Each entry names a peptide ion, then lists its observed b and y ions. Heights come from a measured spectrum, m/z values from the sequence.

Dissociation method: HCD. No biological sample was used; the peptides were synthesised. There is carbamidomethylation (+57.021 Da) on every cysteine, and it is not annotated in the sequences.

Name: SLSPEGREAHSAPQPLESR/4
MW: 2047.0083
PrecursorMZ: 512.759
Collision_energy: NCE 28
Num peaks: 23
175.119 3 y1
201.123 5 b2
262.151 14 y2
288.155 3 b3
301.169 35 y5++
384.520 2 b11+++
391.194 32 y3
408.199 3 b12+++
413.725 20 y7++
440.549 2 b13+++
483.236 3 b14+++
504.278 16 y4
532.760 5 b10++
561.289 2 y10++
576.276 9 b11++
587.627 58 y16+++
601.330 100 y5
611.794 26 b12++
616.638 4 y17+++
654.333 7 y18+++
660.321 12 b13++
724.350 48 b14++
826.442 11 y7

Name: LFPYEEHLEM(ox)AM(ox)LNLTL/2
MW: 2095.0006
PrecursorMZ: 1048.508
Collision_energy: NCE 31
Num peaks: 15
261.160 100 b2
653.295 13 b10++
688.813 97 b11++
762.331 32 b12++
779.361 11 b6
875.894 16 b14++
916.420 27 b7
1029.504 45 b8
1158.547 43 b9
1305.582 36 b10
1376.619 54 b11
1523.655 34 b12
1636.739 20 b13
1750.781 14 b14
1835.855 9 y15

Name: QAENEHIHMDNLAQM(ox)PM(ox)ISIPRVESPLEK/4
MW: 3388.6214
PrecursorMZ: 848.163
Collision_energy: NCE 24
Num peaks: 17
147.113 11 y1
200.103 13 b2
486.292 5 y4
537.964 6 y14+++
603.254 9 b10++
629.662 7 y16+++
653.341 6 y17+++
660.275 16 b11++
716.817 36 b12++
752.336 24 b13++
757.916 7 y13++
806.442 100 y14++
856.759 11 y22+++
879.960 37 y15++
889.883 22 b15++
943.989 31 y16++
979.508 39 y17++

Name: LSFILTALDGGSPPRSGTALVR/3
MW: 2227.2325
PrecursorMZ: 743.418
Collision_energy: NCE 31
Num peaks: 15
175.119 10 y1
201.123 14 b2
348.192 24 b3
461.276 15 b4
527.312 13 y10++
599.339 6 y12++
627.849 44 y13++
685.363 31 y14++
741.905 42 y15++
777.423 50 y16++
827.947 100 y17++
884.489 94 y18++
941.031 24 y19++
1014.565 12 y20++
1058.081 5 y21++

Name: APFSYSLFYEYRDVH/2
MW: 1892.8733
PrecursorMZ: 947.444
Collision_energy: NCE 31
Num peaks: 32
156.077 100 y1
169.097 51 b2
255.145 29 y2
316.166 26 b3
370.172 8 y3
403.198 31 b4
526.273 15 y4
564.759 2 y8++
566.261 8 b5
621.301 2 y9++
653.293 8 b6
664.817 4 y10++
689.337 42 y5
746.349 6 y11++
766.377 6 b7
789.865 9 y12++
818.379 30 y6
820.375 7 b13++
863.399 5 y13++
869.909 2 b14++
911.925 21 y14++
981.442 63 y7
1128.511 77 y8
1205.551 2 b10
1241.595 34 y9
1328.627 71 y10
1491.690 23 y11
1524.716 2 b12
1578.722 26 y12
1639.743 11 b13
1725.791 10 y13
1738.811 6 b14